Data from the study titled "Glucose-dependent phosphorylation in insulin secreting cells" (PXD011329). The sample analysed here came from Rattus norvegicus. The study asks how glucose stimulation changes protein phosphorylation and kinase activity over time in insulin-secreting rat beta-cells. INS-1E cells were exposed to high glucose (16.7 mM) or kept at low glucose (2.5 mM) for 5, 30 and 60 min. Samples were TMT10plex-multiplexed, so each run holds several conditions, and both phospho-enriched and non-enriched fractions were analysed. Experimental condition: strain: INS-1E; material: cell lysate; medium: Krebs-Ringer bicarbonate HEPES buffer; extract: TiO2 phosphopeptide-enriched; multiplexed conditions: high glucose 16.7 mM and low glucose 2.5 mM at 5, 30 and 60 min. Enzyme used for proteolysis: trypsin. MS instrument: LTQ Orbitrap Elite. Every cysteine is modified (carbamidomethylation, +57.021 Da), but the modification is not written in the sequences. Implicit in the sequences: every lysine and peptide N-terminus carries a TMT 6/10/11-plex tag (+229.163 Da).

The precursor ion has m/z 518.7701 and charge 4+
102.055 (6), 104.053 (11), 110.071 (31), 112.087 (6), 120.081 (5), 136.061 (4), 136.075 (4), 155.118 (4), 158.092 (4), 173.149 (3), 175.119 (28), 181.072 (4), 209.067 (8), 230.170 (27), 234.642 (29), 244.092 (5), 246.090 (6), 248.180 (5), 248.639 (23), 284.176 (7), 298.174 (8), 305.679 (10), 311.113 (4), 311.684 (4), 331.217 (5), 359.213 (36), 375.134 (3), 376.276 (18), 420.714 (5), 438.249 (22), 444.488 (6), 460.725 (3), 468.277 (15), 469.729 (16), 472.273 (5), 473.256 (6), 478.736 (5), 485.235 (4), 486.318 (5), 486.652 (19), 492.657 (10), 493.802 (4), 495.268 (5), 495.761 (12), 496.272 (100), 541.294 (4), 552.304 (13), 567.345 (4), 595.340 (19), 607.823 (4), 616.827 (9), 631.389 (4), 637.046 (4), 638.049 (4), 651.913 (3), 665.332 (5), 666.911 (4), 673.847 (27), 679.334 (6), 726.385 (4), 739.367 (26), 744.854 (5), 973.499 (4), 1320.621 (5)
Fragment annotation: b2 = 496.27; b1 = 359.21; imm(H) = 110.07; y1 = 175.12; y9^2 = 673.85; whole tag = 230.17; y10^2 = 739.37; b2^2 = 248.64; y5^2 = 438.25; b3 = 595.34; a2 = 468.28; y7^2 = 552.30; y6^2 = 495.76; imm(M) = 104.05; y8^2 = 616.83; b3^2 = 298.17; imm(R-NH3) = 112.09; MN internal = 246.09; imm(E) = 102.06; y9-NH3^2 = 665.33; NE internal = 244.09; b5^2 = 420.71; a1 = 331.22; y8-H2O^2 = 607.82; a3 = 567.35; y1-NH3 = 158.09; y6-NH3 = 973.50; b6^2 = 485.24; b4 = 726.39; MNE internal = 375.13
Interpretation: EHVMNEIDNNKDR
Conf.: 0.99
PTMs: only the fixed ones
Precursor error: -0.5 ppm
Bond coverage: 9 of 12
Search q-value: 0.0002